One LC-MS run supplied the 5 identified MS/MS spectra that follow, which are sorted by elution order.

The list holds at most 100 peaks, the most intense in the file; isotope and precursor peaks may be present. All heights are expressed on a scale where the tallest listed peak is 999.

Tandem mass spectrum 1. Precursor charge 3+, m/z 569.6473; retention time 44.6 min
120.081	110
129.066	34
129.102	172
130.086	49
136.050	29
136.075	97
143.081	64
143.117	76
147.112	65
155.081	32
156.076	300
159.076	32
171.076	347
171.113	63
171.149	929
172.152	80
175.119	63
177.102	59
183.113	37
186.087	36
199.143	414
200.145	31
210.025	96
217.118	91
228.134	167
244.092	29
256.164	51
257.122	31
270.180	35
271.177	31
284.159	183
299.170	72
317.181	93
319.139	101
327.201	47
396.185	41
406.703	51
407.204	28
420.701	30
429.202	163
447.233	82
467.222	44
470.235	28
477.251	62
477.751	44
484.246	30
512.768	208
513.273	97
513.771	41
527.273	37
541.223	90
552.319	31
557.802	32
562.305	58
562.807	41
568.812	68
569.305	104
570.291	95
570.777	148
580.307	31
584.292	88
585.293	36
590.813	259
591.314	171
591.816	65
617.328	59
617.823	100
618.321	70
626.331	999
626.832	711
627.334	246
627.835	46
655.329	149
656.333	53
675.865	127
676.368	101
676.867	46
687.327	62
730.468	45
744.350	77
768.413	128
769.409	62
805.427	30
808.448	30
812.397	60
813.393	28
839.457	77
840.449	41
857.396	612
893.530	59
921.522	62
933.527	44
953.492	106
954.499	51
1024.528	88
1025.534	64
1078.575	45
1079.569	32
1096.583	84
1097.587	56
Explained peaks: y1 = 156.076; y2 = 319.139; y3 = 447.233; y4 = 584.292; y5 = 655.329; y6 = 768.413; y7 = 839.457; y8 = 953.492; y8++ = 477.251; y9 = 1024.528; y9++ = 512.768; y10++ = 562.305; y11++ = 590.813; y12++ = 626.331; y13++ = 675.865; y12-NH3++ = 617.823; b6-NH3++ = 284.159; int(VAG) = 228.134; int(ALA) = 256.164; int(ANA) = 257.122; int(VVA) = 270.180; int(NAL) = 299.170; int(VVAG) = 327.201; Y immonium = 136.075; y8++ isotope = 477.751; y9++ isotope = 513.273; y9++ 2nd isotope = 513.771; y10++ isotope = 562.807; y4 isotope = 585.293; y11++ isotope = 591.314; y11++ 2nd isotope = 591.816; y12-NH3++ isotope = 618.321; y12++ isotope = 626.832; y12++ 2nd isotope = 627.334; y12++ 3rd isotope = 627.835; y5 isotope = 656.333; y13++ isotope = 676.368; y13++ 2nd isotope = 676.867; y8 isotope = 954.499; y9 isotope = 1025.534
Assignment: Q[Deamidated]KVVAGVANALAHKYH
ID confidence: very likely, 95%
Close rivals: none in contention
PTMs: deamidation on Q1 | Formula: C77H123N23O21 | Observed mass: 1705.920 Da

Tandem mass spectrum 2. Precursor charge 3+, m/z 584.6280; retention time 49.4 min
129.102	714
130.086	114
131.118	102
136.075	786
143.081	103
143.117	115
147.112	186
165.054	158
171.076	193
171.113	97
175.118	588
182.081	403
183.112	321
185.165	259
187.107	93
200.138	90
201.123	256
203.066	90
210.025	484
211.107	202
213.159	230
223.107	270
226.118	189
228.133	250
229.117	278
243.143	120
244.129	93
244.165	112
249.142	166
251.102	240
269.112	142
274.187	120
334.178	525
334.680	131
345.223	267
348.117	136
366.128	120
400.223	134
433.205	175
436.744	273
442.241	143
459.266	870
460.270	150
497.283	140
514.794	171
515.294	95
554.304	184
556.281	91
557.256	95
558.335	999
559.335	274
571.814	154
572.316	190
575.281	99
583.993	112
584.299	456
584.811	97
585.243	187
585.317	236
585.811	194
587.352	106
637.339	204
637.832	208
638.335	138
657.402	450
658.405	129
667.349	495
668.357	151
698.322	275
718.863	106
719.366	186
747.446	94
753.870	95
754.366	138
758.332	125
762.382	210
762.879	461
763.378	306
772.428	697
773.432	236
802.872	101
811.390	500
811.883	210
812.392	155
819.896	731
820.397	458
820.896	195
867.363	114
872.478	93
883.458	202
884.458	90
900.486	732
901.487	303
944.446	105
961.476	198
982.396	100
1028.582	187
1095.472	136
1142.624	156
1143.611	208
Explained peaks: y1 = 175.118; y2 = 274.187; y3 = 345.223; y4 = 459.266; y5 = 558.335; y6 = 657.402; y7 = 772.428; y8 = 900.486; y9 = 1028.582; y9++ = 514.794; y10 = 1143.611; y10++ = 572.316; y11++ = 637.832; y12++ = 719.366; y13++ = 762.879; y14++ = 819.896; b2 = 228.133; b9 = 1095.472; y4-NH3 = 442.241; y8-NH3 = 883.458; y13-H2O++ = 753.870; y13-NH3++ = 754.366; y14-NH3++ = 811.390; b2-NH3 = 211.107; a2 = 200.138; int(AV-CO) = 143.117; int(AV) = 171.113; int(SY-CO) = 223.107; int(N[Deamidated]K) = 244.129; int(SY) = 251.102; Y immonium = 136.075; y4 isotope = 460.270; y9++ isotope = 515.294; y5 isotope = 559.335; y11++ isotope = 638.335; y6 isotope = 658.405; y13++ isotope = 763.378; y7 isotope = 773.432; y14++ isotope = 820.397; y14++ 2nd isotope = 820.896; y8-NH3 isotope = 884.458; y8 isotope = 901.487
Assignment: LNSYMN[Deamidated]KQDVVNAVR
ID confidence: very likely, 85%
Close rivals: LN[Deamidated]SYMNKQDVVNAVR, long shot, 10%
PTMs: deamidation on N6 | Formula: C74H122N22O25S | Protein match: Collagen alpha-3(VI) chain (COL6A3, P12111) | Species: Homo sapiens | Observed mass: 1750.862 Da

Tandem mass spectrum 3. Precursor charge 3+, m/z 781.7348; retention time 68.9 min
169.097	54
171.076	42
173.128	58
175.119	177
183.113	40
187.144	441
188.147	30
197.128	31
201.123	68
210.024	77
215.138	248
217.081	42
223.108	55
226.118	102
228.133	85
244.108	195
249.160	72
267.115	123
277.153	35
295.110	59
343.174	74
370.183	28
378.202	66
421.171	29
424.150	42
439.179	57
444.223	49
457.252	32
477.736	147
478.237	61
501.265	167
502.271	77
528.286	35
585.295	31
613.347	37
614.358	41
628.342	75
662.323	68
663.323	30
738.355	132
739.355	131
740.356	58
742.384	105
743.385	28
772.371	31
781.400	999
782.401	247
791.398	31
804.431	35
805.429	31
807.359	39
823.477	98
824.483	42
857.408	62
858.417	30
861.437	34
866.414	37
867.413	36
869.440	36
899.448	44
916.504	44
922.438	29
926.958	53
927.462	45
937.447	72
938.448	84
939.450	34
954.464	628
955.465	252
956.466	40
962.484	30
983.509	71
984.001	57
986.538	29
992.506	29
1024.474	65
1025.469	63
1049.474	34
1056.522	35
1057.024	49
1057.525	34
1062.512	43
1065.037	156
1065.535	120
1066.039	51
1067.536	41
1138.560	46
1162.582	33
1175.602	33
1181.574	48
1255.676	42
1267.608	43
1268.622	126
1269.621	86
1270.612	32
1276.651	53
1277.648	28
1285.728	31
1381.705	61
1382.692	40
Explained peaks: y1 = 175.119; y4 = 613.347; y5 = 742.384; y6 = 857.408; y7 = 954.464; y7++ = 477.736; y8 = 1067.536; y9 = 1181.574; y10 = 1268.622; y11 = 1381.705; y14++ = 869.440; y15++ = 926.958; y16++ = 983.509; y17++ = 1065.037; b2 = 215.138; b3 = 378.202; b8 = 962.484; b11 = 1276.651; y7-NH3 = 937.447; y17-NH3++ = 1056.522; b2-H2O = 197.128; b16-H2O++ = 938.448; a2 = 187.144; int(IS-CO) = 173.128; int(IS-H2O) = 183.113; int(IS) = 201.123; int(NI) = 228.133; int(LY-CO) = 249.160; int(LY) = 277.153; a2 isotope = 188.147; y7++ isotope = 478.237; y5 isotope = 743.385; y6 isotope = 858.417; y15++ isotope = 927.462; y7 isotope = 955.465; y7 2nd isotope = 956.466; y17-NH3++ isotope = 1057.024; y17-NH3++ 2nd isotope = 1057.525; y17++ isotope = 1065.535; y17++ 2nd isotope = 1066.039; y10 isotope = 1269.621; b11 isotope = 1277.648
Assignment: TLYLDNNKISNIPDEYFKR
ID confidence: near certain, 99%
Close rivals: none in contention
PTMs: none | Formula: C106H163N27O33 | Protein match: Lumican (LUM, P51884) | Species: Homo sapiens | Observed mass: 2342.183 Da

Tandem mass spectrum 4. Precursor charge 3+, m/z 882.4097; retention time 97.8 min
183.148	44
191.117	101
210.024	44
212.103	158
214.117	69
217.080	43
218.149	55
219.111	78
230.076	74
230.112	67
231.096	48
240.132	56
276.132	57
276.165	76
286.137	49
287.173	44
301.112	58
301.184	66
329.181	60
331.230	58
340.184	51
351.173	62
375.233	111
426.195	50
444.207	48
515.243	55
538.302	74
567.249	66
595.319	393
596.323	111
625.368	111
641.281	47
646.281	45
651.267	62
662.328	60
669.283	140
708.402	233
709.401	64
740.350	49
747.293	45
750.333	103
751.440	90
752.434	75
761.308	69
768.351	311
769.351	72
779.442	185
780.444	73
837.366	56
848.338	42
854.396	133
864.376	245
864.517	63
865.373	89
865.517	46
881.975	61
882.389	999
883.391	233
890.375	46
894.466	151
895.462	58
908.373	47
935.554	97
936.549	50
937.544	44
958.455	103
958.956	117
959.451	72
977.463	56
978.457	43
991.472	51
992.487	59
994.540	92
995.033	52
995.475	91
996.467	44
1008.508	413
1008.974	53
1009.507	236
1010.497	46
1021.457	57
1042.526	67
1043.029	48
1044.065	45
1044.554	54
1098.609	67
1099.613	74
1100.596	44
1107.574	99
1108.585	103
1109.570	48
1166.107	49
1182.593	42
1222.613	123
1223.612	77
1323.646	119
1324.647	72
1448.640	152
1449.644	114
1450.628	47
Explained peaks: y2 = 276.165; y3 = 375.233; y4 = 538.302; y5 = 595.319; y6 = 708.402; y7 = 779.442; y8 = 894.466; y9 = 1008.508; y10 = 1107.574; y11 = 1222.613; y12 = 1323.646; y12++ = 662.328; b3 = 230.112; b4 = 329.181; b5 = 444.207; b6 = 515.243; b7 = 646.281; b8 = 761.308; b9 = 908.373; b10 = 1021.457; y9-NH3 = 991.472; b3-H2O = 212.103; b5-H2O = 426.195; b9-H2O = 890.375; a4 = 301.184; int(AVD) = 286.137; int(NDA) = 301.112; y5 isotope = 596.323; y6 isotope = 709.401; y7 isotope = 780.444; y8 isotope = 895.462; y9 isotope = 1009.507; y10 isotope = 1108.585; y11 isotope = 1223.612; y12 isotope = 1324.647
Assignment: ASAVDAMDFINDATDVNDALGYVTR selected as M+1
ID confidence: very likely, 90%
Close rivals: none in contention
PTMs: none | Formula: C112H174N30O42S | Protein match: Collagen alpha-1(VI) chain (COL6A1, P12109) | Species: Homo sapiens | Observed mass: 2644.207 Da (M+1 peak)

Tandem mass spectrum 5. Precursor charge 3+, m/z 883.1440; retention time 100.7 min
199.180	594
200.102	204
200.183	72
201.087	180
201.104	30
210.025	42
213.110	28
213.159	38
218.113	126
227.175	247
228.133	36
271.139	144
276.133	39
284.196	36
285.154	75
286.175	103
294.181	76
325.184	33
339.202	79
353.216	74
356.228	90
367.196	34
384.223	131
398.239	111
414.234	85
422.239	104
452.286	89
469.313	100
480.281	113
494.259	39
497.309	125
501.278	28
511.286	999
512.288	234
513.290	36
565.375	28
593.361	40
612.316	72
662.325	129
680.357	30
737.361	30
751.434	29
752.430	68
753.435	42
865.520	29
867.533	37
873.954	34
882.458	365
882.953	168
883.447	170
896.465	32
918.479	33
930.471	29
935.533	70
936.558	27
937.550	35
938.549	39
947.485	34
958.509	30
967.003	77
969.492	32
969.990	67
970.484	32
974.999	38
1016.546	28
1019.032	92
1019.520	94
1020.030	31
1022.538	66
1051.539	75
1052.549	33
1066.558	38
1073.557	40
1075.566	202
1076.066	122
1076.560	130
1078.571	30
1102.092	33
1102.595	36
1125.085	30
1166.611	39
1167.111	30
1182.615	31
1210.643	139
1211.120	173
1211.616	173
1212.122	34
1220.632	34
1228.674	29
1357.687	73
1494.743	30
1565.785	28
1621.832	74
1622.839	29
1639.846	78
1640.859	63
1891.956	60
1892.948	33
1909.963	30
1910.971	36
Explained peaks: y2 = 218.113; y4 = 414.234; y5 = 511.286; y9 = 1016.546; y10 = 1073.557; y11 = 1220.632; y12 = 1357.687; y13 = 1494.743; y14 = 1565.785; y17++ = 969.492; y18++ = 1019.032; y19++ = 1075.566; y20++ = 1125.085; y22++ = 1210.643; b2 = 227.175; b3 = 284.196; b4 = 398.239; b5 = 497.309; y2-H2O = 200.102; y2-NH3 = 201.087; y5-NH3 = 494.259; y19-H2O++ = 1066.558; b5-NH3 = 480.281; b6-NH3 = 593.361; a2 = 199.180; a5 = 469.313; int(VL) = 213.159; int(VQ) = 228.133; int(GNV) = 271.139; int(LGN) = 285.154; int(PPV) = 294.181; int(PVQ) = 325.184; int(LGNV) = 384.223; int(PPVQ) = 422.239; a2 isotope = 200.183; y2-H2O isotope = 201.104; y5 isotope = 512.288; y5 2nd isotope = 513.290; y17++ isotope = 969.990; y17++ 2nd isotope = 970.484; y19++ isotope = 1076.066; y19++ 2nd isotope = 1076.560
Assignment: LLGNVLVC[Carbamidomethyl]VLAHHFGKEFTPPVQA selected as M+1
ID confidence: very likely, 90%
Close rivals: none in contention
PTMs: carbamidomethylation on C8 | Formula: C123H192N32O31S | Protein match: Hemoglobin subunit beta (HBB, P68871) | Species: Homo sapiens | Observed mass: 2646.410 Da (M+1 peak)

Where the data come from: Origin (species): Homo sapiens. Sample conditions: material: lung tissue; clinical group: lung adenocarcinoma tumor; method: nanoLC-MS/MS, Q Exactive Plus, data-dependent, label-free. The data were collected using HCD fragmentation.